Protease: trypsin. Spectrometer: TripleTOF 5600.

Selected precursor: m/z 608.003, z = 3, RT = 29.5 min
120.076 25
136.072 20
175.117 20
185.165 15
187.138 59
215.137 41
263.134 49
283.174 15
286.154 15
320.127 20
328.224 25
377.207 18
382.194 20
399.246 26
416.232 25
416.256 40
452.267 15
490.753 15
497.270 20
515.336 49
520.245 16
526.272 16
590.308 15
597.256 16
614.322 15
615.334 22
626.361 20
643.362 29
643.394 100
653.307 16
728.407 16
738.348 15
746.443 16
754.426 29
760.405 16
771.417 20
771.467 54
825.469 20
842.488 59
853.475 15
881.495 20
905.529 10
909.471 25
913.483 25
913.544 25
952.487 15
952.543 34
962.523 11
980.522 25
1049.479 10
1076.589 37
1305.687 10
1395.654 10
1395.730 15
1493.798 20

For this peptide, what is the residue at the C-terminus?
Arginine, symbol R.

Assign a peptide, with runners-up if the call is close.
TLLVDGFYAAQQVLQR
Chance of being right: 99%

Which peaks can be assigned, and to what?
y1 at 175.12, b2 at 215.14, y2-17 at 286.15, DGF internal at 320.13, b3 at 328.22, y3 at 416.26, y4 at 515.34, y5-17 at 626.36, y5 at 643.39, b7-18 at 728.41, y6-17 at 754.43, y7-17 at 825.47, y7 at 842.49, b8 at 909.47, b9 at 980.52, y9 at 1076.59